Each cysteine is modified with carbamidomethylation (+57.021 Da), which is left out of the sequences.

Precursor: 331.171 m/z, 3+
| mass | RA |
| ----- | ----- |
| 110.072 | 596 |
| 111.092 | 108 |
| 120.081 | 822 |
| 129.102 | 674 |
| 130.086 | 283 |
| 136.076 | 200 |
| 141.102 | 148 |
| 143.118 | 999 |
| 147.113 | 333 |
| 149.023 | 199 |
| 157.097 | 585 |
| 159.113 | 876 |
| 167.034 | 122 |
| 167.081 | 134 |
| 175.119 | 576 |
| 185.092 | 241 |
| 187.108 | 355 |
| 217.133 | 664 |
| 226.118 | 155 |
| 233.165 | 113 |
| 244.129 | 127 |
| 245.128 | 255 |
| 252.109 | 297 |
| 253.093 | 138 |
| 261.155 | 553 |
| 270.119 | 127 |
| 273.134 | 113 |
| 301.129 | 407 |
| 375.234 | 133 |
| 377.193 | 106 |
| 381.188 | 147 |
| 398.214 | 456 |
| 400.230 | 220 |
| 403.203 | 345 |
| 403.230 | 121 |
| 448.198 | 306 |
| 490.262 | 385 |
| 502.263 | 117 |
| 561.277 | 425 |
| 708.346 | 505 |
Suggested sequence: VSPFYHNK, probability 99%
Chemical formula: C47H66N12O12; Calculated monoisotopic mass: 990.4923 Da; Matched intensity: 72%; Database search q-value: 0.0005; Measured neutral mass: 990.491 Da
Annotated peaks: y1 147.11 | y2 261.16 | y3 398.21 | y4 561.28 | y5 708.35 | y6^2 403.20 | b2 187.11 | y1-H2O 129.10 | y1-NH3 130.09 | y2-NH3 244.13 | y3-NH3 381.19 | a2 159.11 | int(SP-CO) 157.10 | int(SP-H2O) 167.08 | int(SP) 185.09 | int(PF-CO) 217.13 | int(PF) 245.13 | int(HN) 252.11 | int(YH-CO) 273.13 | int(YH) 301.13 | int(FYH) 448.20 | H immonium 110.07 | F immonium 120.08 | Y immonium 136.08

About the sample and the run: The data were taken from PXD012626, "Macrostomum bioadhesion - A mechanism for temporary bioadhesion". Species of origin: Macrostomum lignano. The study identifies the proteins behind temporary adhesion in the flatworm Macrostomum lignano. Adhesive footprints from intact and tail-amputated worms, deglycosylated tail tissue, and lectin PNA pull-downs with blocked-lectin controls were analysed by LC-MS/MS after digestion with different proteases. Sample details: strain: DV1; material: adhesive footprints. The sample was digested using trypsin. Mass spectrometer Q Exactive, fragmentation HCD.